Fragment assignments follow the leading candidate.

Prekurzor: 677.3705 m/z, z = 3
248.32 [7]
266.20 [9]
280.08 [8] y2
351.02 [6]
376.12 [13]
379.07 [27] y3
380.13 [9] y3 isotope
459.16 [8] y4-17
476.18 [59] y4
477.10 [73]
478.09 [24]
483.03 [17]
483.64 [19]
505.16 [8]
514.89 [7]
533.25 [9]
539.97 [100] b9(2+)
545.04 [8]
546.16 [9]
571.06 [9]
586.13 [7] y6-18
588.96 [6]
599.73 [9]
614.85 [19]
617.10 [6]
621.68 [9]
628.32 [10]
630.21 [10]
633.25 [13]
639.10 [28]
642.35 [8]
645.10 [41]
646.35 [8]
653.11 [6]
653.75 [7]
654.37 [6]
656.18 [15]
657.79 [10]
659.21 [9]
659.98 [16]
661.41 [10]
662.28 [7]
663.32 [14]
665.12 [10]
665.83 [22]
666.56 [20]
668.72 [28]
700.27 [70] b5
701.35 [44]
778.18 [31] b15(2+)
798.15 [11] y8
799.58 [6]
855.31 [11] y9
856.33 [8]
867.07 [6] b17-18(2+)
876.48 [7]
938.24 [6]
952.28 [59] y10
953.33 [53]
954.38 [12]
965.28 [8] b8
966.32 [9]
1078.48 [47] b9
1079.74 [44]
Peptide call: (tmt)-TVQAAPPALPGPPGAPVNM(ox)
Confidence: secure, 99%
Modified residues: a TMT 6/10/11-plex tag on the N-terminus and oxidation on M19; Monoisotopic mass: 2029.0869 Da; Explained intensity: 38%; Species: Homo sapiens; Order not shown by the fragments: T1-A5, P6-A8, P12-A15, N18-M19

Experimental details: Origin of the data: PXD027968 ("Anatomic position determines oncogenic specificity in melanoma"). Sample source (organism): Homo sapiens. Conditions of this sample: strain: WM3918; material: melanoma cells; genotype: CRKL overexpression; extract: anti-V5 immunoprecipitation; multiplexed groups: V5-tagged CRKL bait (6 replicates) and untagged CRKL control (5 replicates). Cleavage enzyme: trypsin. Instrument: Orbitrap Fusion Lumos (fragmentation by CID). Low-resolution MS/MS; allow 0.5 m/z on fragment masses.